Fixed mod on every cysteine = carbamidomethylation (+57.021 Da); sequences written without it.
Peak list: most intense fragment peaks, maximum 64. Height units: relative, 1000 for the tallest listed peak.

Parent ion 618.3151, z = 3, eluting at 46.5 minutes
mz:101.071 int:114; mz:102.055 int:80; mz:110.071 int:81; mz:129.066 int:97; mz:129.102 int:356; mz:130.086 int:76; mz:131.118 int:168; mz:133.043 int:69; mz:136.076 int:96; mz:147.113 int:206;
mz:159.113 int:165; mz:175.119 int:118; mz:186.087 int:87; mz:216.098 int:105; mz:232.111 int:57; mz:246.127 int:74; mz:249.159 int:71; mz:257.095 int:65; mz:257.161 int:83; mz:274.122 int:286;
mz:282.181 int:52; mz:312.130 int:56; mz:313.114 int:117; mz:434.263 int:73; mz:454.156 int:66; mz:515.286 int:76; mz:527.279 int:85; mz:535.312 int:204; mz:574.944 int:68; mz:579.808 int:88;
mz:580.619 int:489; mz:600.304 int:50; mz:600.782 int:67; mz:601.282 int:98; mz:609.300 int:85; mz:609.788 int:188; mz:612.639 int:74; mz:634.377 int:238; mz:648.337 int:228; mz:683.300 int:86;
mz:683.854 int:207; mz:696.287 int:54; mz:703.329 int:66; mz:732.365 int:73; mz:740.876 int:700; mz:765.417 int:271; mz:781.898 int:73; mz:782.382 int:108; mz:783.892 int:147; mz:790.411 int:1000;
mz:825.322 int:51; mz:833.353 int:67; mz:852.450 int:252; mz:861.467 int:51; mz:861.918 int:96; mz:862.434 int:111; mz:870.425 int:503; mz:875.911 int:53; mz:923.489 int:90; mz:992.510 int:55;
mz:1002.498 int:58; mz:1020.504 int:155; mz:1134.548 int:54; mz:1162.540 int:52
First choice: ICVNAHEAVRPTGLCR (near certain)
Theoretical neutral mass: 1851.9196 Da; Error: +2.1 ppm
Ion assignments: 175.119 y1, 515.286 y9^2, 579.808 y10^2, 648.337 y11^2, 683.854 y12^2, 740.876 y13^2, 790.411 y14^2, 527.279 y14^3, 870.425 y15^2, 580.619 y15^3, 274.122 b2, 732.365 y13-17^2, 781.898 y14-17^2, 861.918 y15-17^2, 246.127 a2, 612.639 p-17^3, 102.055 immonium E, 110.071 immonium H, 133.043 immonium C(cam)

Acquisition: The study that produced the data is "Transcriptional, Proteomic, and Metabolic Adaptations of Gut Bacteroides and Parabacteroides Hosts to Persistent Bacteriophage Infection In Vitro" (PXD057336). Protein digestion was performed with trypsin. Measured on Orbitrap Exploris 480 (HCD).